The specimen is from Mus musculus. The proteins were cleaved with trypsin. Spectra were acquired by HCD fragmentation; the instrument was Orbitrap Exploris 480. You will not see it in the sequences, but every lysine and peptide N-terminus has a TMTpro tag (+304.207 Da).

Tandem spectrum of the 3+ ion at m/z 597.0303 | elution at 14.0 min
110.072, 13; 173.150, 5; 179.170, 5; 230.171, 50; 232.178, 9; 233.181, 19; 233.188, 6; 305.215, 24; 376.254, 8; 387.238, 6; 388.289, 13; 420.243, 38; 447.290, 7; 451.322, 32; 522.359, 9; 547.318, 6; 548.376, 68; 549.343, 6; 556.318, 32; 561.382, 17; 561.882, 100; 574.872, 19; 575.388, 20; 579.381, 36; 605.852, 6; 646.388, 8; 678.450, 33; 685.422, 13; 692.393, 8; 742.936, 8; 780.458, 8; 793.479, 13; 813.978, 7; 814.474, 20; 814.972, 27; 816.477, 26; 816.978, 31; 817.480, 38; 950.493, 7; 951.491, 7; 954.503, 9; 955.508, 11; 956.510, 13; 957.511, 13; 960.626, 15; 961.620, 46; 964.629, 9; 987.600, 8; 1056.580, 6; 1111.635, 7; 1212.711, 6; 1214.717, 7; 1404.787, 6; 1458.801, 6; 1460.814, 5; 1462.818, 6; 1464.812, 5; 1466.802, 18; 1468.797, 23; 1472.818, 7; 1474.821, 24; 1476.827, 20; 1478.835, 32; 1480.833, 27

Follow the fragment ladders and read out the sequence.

With a charge of 3+, the precursor at m/z 597.0303 amounts to 1788.069 Da as a neutral molecule.

y-ion ladder, read starting at the C-terminus, from H2O plus a proton (19.018):
y1 451.322: +432.304 = K(+304.21)
y2 522.359: +71.037 = A
y3 579.381: +57.022 = G
y4 678.450: +99.069 = V
y5 793.479: +115.029 = D
Spacing between the final y ion and MH+: 995.60 = an unread stretch

b series | from N-terminus | start H+ (1.007):
b1 420.243: +419.236 = D with the terminal +304.21
b? 1111.635: +691.392 = an unread stretch

b 420.243 plus y 793.479 differs from the neutral mass plus two protons by 576.36 = an unread stretch

The steps fix D<gap 576.36>DVGAK, where a mass stands for residues that they leave open.

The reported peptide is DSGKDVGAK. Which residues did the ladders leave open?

- SGK(tmtpro): calculated 576.356, observed 576.36
Total: 1788.056 Da calculated, 1788.069 Da from the precursor.

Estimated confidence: firm, 99%
Marked peaks: 305.215 = tag ion, 420.243 = b1, 451.322 = y1, 522.359 = y2, 547.318 = b5-H2O^2, 556.318 = b5^2, 579.381 = y3, 605.852 = b6^2, 678.450 = y4, 685.422 = y8^2, 793.479 = y5, 1111.635 = b5